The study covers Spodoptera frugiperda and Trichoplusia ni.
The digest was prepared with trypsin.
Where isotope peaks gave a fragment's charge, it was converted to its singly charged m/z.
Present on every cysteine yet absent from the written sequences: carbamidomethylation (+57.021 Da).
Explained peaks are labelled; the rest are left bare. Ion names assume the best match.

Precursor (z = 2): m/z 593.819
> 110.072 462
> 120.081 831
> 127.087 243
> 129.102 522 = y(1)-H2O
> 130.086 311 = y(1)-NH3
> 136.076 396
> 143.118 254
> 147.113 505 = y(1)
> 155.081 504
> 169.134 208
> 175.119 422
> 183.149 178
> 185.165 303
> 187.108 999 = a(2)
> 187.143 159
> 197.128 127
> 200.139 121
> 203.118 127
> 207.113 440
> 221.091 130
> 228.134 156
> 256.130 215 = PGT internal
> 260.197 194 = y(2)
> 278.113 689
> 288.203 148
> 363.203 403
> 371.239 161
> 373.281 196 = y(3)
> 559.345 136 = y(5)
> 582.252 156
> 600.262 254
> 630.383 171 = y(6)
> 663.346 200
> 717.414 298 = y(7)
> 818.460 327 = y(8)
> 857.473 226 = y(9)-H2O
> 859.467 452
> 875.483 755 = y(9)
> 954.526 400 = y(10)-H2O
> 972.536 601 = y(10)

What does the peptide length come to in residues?
Number of residues: 12.

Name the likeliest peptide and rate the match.
  DVPGTSAADLLK, 99%

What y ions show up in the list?
y1, y2, y3, y5, y6, y7, y8, y9 and y10.

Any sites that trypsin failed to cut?
None.

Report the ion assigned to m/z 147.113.
The peak at m/z 147.113 is y(1): the last residue (K), charge 1+.

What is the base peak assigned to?
Assignment for m/z 187.108: a(2), i.e. the first 2 residues (DV), charge 1+, minus CO.